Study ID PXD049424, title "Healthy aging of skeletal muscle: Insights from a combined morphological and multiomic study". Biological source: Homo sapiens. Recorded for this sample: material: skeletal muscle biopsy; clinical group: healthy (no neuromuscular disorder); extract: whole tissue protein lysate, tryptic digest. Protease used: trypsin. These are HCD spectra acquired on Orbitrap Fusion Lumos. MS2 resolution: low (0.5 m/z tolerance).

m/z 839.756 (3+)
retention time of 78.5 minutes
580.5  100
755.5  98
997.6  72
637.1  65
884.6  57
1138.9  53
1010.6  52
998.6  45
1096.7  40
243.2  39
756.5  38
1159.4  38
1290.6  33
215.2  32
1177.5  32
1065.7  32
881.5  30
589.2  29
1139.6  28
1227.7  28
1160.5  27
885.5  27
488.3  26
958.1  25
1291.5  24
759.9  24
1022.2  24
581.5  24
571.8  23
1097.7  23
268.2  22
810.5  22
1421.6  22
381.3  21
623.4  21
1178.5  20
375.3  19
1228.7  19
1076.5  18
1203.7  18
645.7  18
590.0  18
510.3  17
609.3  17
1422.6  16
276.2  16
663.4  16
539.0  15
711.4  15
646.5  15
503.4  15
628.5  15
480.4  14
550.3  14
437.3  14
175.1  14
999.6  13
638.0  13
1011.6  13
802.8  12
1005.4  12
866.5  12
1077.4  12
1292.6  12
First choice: NDGGMRENMATLMVLEPAVIVEK
Est. probability: 0.99
Explained intensity: 57%
Cleavages seen: 12 of 22
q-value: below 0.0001
Measured neutral mass: 2516.246 Da
Assigned peaks: [(276.2, "y(2)"), (375.3, "y(3)"), (488.3, "y(4)"), (503.4, "b(9)++"), (539.0, "b(10)++"), (580.5, "b(11)-H2O++"), (589.2, "b(11)++"), (637.1, "b(12)-H2O++"), (645.7, "b(12)++"), (711.4, "b(13)++"), (755.5, "y(7)"), (756.5, "y(7) iso1"), (866.5, "y(8)-H2O"), (884.6, "y(8)"), (885.5, "y(8) iso1"), (997.6, "y(9)"), (998.6, "y(9) iso1"), (1005.4, "b(9)"), (1022.2, "y(18)++"), (1076.5, "b(10)"), (1077.4, "b(10) iso1"), (1096.7, "y(10)"), (1097.7, "y(10) iso1"), (1177.5, "b(11)"), (1178.5, "b(11) iso1"), (1227.7, "y(11)"), (1228.7, "y(11) iso1"), (1290.6, "b(12)"), (1291.5, "b(12) iso1"), (1421.6, "b(13)"), (1422.6, "b(13) iso1")]